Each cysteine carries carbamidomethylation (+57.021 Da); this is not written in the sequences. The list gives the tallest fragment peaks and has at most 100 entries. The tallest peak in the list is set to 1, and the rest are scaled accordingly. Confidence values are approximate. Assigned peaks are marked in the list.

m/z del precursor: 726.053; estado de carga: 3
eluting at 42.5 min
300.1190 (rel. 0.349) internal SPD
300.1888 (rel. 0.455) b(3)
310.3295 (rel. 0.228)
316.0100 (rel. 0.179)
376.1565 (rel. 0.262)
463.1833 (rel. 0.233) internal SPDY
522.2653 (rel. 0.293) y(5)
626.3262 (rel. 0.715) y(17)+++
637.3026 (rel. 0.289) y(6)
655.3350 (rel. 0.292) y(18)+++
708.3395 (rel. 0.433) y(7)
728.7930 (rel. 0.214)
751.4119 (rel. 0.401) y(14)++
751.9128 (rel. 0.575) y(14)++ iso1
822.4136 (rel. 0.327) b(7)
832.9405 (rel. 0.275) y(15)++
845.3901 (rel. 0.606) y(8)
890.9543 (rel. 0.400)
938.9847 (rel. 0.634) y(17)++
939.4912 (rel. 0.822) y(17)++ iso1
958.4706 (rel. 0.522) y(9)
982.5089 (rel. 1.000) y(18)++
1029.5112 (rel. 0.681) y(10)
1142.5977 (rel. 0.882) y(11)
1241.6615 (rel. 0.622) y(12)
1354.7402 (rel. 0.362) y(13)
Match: LVSPDYFLVLALHADGNFGK (prob. 99%)
Mods: none
Formula: C103H154N24O28
Calculated monoisotopic mass: 2175.1364 Da
Matched intensity: 89%
Bonds covered: 13 of 19
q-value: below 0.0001
Source protein: GTPase (MXAN_5770, Q1D0B6)
Residues: 85-104
Stretches of unproven order: L1-V2, P4-D5, G16-K20

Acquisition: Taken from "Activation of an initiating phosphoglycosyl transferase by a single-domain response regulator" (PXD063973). Organism(s): Myxococcus xanthus DK 1622. Conditions of this sample: strain: DK1622 background; material: cells. The digestion used trypsin. The fragmentation method was HCD, and the measurements were made on Orbitrap Exploris 480.